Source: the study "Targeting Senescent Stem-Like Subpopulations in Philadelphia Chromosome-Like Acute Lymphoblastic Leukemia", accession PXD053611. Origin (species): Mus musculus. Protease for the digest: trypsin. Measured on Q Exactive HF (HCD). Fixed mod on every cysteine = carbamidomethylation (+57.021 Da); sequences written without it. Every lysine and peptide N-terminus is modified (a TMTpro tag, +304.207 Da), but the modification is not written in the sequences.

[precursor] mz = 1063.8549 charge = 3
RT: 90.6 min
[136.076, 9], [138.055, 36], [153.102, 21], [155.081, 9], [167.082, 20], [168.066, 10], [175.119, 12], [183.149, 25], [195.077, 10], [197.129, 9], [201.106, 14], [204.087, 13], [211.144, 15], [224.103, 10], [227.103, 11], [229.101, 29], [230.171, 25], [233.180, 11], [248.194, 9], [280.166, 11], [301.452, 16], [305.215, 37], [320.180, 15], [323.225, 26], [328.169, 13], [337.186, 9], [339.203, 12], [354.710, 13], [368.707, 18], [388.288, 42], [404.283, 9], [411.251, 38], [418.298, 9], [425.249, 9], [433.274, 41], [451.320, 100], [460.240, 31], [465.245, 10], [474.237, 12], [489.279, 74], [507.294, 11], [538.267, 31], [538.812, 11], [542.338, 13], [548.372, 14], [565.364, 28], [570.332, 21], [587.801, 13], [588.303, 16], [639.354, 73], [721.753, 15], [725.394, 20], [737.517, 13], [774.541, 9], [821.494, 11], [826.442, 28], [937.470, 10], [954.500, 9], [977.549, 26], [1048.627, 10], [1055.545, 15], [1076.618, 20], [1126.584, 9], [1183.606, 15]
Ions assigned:
y1 +K: 451.320
y2 +N: 565.364
y3 +C: 725.394
y4 +T: 826.442
y5 +Q: 954.500
y6 +T: 1055.545
y7 +A: 1126.584
y8 +G: 1183.606
b1 +Q: 433.274
b2 +H: 570.332
b5++ +S[+79.9663]PI: 474.237
b6++ +Q: 538.267
b7++ +V: 587.801
y5-NH3: 937.470
b3-H3PO4: 639.354
b3-H3PO4++: 320.180
b4-H3PO4++: 368.707
b5-H3PO4++: 425.249
b6-H3PO4: 977.549
b6-H3PO4++: 489.279
b7-H3PO4: 1076.618
b7-H3PO4++: 538.812
a2: 542.338
PI-CO internal: 183.149
VP internal: 197.129
PM-CO internal: 201.106
PI internal: 211.144
PM internal: 229.101
VPM internal: 328.169
PIQ internal: 339.203
cleaved tag: 305.215
b7++ isotope: 588.303
Ranked matches:
1) QHS[+79.9663]PIQVPMVAGS[+79.9663]PLGATQTCNK	99%
PTMs: phosphorylation on S3 and phosphorylation on S13; Molecular formula: C118[13C]14H221N33[15N]4O45P2S2; Error: +0.6 ppm; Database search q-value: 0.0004; Residues whose order the peaks leave open: S3-I5, P8-L15